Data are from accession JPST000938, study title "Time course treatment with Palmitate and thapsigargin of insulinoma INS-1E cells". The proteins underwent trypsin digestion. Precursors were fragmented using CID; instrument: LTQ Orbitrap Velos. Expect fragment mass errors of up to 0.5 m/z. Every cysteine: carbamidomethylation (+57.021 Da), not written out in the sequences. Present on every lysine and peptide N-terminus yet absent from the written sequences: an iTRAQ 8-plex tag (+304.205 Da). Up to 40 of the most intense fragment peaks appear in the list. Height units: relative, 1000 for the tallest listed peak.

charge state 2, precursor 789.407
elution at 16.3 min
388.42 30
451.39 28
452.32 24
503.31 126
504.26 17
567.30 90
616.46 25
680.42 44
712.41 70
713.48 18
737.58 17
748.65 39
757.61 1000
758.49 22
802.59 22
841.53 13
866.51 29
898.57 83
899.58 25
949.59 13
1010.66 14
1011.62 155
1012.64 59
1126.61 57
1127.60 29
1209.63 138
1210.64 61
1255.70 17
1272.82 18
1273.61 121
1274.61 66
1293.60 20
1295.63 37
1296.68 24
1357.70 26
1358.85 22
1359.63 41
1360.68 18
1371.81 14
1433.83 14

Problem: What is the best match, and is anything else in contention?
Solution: M(ox)DLGECTK
Est. probability: 0.99

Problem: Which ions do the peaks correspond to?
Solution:
* 451.39 = y1
* 452.32 = b1
* 567.30 = b2
* 680.42 = b3
* 712.41 = y3
* 713.48 = y3 iso1
* 841.53 = y4
* 866.51 = b5
* 898.57 = y5
* 899.58 = y5 iso1
* 1011.62 = y6
* 1012.64 = y6 iso1
* 1126.61 = y7
* 1127.60 = b7

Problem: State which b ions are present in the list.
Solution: b1, b2, b3, b5 and b7.